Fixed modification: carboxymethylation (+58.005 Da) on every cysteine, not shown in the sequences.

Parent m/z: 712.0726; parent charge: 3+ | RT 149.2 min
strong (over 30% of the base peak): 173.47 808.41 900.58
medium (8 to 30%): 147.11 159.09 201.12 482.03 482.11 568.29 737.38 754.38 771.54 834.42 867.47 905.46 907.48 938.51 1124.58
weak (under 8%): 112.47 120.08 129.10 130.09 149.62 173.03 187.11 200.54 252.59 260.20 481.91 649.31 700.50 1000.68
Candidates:
- SALHWAAAVNNVEATLLLLK (prob. 90%)
Modifications: none; Molecular formula: C98H160N26O27; Precursor error: +0.6 ppm; Backbone bonds with an ion: 9 of 19; Protein match: Neurogenic locus notch homolog protein 2 (NOTCH2, Q04721); Organism: Homo sapiens; Precursor neutral mass: 2133.196 Da; Stretches of unproven order: S1-A7, T15-L18
Assignments: 129.10 y1-18; 130.09 y1-17; 147.11 y1; 159.09 Imm-W; 260.20 y2; 568.29 b11^2; 700.50 y6; 737.38 b7; 771.54 y7; 808.41 b8; 900.58 y8; 907.48 b9

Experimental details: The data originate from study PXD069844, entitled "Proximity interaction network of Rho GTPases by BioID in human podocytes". Organism of origin: Homo sapiens. The sample: material: immortalized podocytes, streptavidin pulldown; treatment: BioID bait Rac1; genotype: nucleotide-free mutant. Digestion: trypsin. Recorded on Orbitrap Fusion.